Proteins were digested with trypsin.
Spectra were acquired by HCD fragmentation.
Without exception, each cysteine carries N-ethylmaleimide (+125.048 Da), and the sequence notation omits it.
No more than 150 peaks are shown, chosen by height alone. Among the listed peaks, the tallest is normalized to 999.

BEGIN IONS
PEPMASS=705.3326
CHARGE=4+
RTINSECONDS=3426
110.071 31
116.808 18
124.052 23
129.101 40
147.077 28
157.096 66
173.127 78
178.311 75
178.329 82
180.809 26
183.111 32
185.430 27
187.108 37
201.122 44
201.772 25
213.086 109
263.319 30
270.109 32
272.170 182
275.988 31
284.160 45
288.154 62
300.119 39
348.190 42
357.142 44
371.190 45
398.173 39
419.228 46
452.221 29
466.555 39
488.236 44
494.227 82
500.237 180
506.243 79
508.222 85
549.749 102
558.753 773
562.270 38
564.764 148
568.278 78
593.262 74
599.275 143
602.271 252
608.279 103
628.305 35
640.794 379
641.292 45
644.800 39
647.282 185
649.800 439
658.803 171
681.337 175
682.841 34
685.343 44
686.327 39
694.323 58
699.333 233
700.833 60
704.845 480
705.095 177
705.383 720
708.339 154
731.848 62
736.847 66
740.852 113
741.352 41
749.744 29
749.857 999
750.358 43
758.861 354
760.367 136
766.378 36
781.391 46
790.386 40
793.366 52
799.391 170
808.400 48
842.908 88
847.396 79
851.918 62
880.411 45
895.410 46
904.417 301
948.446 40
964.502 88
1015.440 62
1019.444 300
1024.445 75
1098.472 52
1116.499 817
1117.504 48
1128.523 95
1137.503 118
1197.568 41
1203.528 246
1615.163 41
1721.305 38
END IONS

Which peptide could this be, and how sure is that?
TNHFGHTGYISTVTVSPDGSLCASGGK
Confidence in the match: 0.99
Other contenders: nothing close

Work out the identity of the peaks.
110.071 → imm H
129.101 → y1-H2O
173.127 → IS-CO internal
187.108 → y2-NH3
201.122 → IS internal
213.086 → PD internal
270.109 → PDG internal
284.160 → VSP internal
288.154 → STV internal
300.119 → SPD internal
348.190 → y4
357.142 → SPDG internal
398.173 → b7^2+
419.228 → y5
506.243 → b14^3+
508.222 → b9^2+
549.749 → y11-H2O^2+
558.753 → y11^2+
564.764 → b10^2+
568.278 → b16^3+
593.262 → y12-H2O^2+
599.275 → b11-H2O^2+
602.271 → y12^2+
608.279 → b11^2+
647.282 → y6
649.800 → b12-H2O^2+
658.803 → b12^2+
699.333 → b13-H2O^2+
700.833 → precursor-H2O^4+
708.339 → b13^2+
749.857 → b14-H2O^2+
750.358 → b14-H2O^2+ isotope
758.861 → b14^2+
760.367 → y7
799.391 → b15-H2O^2+
808.400 → b15^2+
842.908 → b16-H2O^2+
847.396 → y8
851.918 → b16^2+
904.417 → y9
1015.440 → b9
1019.444 → y10
1098.472 → y11-H2O
1116.499 → y11
1117.504 → y11 isotope
1128.523 → b10
1203.528 → y12

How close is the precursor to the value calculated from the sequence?
Using the theoretical m/z of 705.3330, one obtains an error of -0.5 ppm.